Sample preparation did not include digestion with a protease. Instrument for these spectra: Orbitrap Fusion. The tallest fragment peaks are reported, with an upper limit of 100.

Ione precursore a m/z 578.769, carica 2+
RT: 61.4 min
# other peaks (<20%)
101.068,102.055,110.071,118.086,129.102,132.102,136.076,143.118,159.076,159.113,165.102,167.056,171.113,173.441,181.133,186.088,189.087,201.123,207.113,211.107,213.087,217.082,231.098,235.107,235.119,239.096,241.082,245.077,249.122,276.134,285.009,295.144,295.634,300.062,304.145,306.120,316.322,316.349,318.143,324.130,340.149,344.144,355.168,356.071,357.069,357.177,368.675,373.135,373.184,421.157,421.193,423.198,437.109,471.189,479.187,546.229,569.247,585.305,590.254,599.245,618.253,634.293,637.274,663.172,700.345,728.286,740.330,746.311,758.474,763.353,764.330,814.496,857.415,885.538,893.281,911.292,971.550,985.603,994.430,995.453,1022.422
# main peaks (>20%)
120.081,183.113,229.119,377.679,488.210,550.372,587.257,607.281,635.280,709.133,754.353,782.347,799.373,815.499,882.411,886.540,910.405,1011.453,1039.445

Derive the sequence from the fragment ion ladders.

The precursor, m/z 578.769 with charge state 2+, has neutral mass 1155.523 Da.

b series, N-terminal residue first, counted from a proton (1.007):
b2 217.082: +216.075 = a gap that may be C + L/I, or D + T, or E + S (this step gives no order)
b3 373.184: +156.102 = R
b4 488.210: +115.026 = D
b5 635.280: +147.070 = F
b6 782.347: +147.067 = F
b7 910.405: +128.058 = Q
b8 1039.445: +129.040 = E
What is left from the last b ion to MH+ less water: 99.08 = V

Sequence with mass gaps: [gap 216.075]RDFFQEV.

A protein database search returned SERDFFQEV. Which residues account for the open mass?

Gap 216.075 -> SE (216.075)
Total: 1155.520 Da calculated, 1155.523 Da from the precursor.

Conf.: very strong
Ions assigned: 102.055 is imm E; 118.086 is y1; 120.081 is imm F; 189.087 is a2; 217.082 is b2; 229.119 is y2-H2O; 318.143 is b5 2+; 357.177 is y3-H2O; 373.184 is b3; 471.189 is b4-NH3; 488.210 is b4; 607.281 is a5; 618.253 is b5-NH3; 635.280 is b5; 754.353 is a6; 764.330 is b6-H2O; 782.347 is b6; 882.411 is a7; 910.405 is b7; 1011.453 is a8; 1022.422 is b8-NH3; 1039.445 is b8